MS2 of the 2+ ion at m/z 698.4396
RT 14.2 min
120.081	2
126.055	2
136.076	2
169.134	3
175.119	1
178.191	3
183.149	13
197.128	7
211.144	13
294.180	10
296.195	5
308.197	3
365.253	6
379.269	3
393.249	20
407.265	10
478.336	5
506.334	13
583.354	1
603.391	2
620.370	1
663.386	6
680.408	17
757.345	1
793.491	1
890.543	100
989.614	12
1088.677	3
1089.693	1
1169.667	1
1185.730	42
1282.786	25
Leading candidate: LPPVVPLPPPTLR, 0.99
PTMs: none; Error: -0.2 ppm; Intensity explained: 94%; Backbone bonds with an ion: 9 of 12; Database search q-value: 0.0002; Observed mass: 1394.865 Da; Residues the ladder does not order: P9-L12
Fragment matches: 169.134 (int(PV-CO)); 175.119 (y1); 183.149 (a2); 197.128 (int(PV)); 211.144 (b2); 294.180 (int(PPV)); 296.195 (int(PVV)); 308.197 (b3); 379.269 (a4); 393.249 (int(PPVV)); 407.265 (b4); 478.336 (a5); 506.334 (b5); 583.354 (y5); 603.391 (b6); 663.386 (y6-NH3); 680.408 (y6); 793.491 (y7); 890.543 (y8); 989.614 (y9); 1088.677 (y10); 1185.730 (y11); 1282.786 (y12)

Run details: The proteins were cleaved with trypsin. The instrument was Orbitrap Fusion Lumos.